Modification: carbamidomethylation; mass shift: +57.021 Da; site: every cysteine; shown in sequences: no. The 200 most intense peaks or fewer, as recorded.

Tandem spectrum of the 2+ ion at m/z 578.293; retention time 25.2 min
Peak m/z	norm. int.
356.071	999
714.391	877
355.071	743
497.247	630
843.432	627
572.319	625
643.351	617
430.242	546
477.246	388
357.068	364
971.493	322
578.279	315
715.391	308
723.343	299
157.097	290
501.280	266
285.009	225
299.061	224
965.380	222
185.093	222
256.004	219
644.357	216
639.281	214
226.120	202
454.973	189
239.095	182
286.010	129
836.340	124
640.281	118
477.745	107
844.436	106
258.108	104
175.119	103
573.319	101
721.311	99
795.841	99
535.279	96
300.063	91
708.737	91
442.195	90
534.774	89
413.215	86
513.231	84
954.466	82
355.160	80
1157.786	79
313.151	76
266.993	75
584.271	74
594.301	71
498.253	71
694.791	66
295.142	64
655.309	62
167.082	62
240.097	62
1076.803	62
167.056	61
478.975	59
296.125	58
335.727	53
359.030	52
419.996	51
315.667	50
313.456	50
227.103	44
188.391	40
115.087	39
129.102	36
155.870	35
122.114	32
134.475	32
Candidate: SPQEAAAAPGTR, probability 0.99
PTMs: none
Formula: C47H78N16O18
Calculated mass: 1154.5680 Da
Matched intensity: 52%
Cleavages seen: 9 of 11
Source protein: CRACD-like protein (CRACDL, Q6NV74)
Neutral mass: 1154.571 Da
Order not shown by the fragments: P9-T11
Fragment annotation: a2 at 157.10 | b2-H2O at 167.08 | y1 at 175.12 | b2 at 185.09 | internal PQ at 226.12 | internal QE-H2O at 240.10 | internal QE at 258.11 | b3-H2O at 295.14 | b3-NH3 at 296.13 | b3 at 313.15 | internal PQE at 355.16 | y4-NH3 at 413.22 | y4 at 430.24 | b4 at 442.20 | y10-H2O^2+ at 477.25 | y10-H2O^2+ M+1 at 477.75 | y5 at 501.28 | b5 at 513.23 | y11^2+ at 534.77 | y11^2+ M+1 at 535.28 | y6 at 572.32 | y6 M+1 at 573.32 | b6 at 584.27 | y7 at 643.35 | y7 M+1 at 644.36 | b7 at 655.31 | y8 at 714.39 | y8 M+1 at 715.39 | y9 at 843.43 | y9 M+1 at 844.44 | y10-NH3 at 954.47 | y10 at 971.49
Probable co-eluting peptide: AGRPDPEPSEPSKEDQESSDR (4+, m/z 579.01): b5 at 497.25 | b6 at 594.30 | y6 at 721.31 | b7 at 723.34 | y7 at 836.34 | y8 at 965.38

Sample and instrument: Derived from Homo sapiens. The digest was prepared with trypsin. Precursors were fragmented using HCD.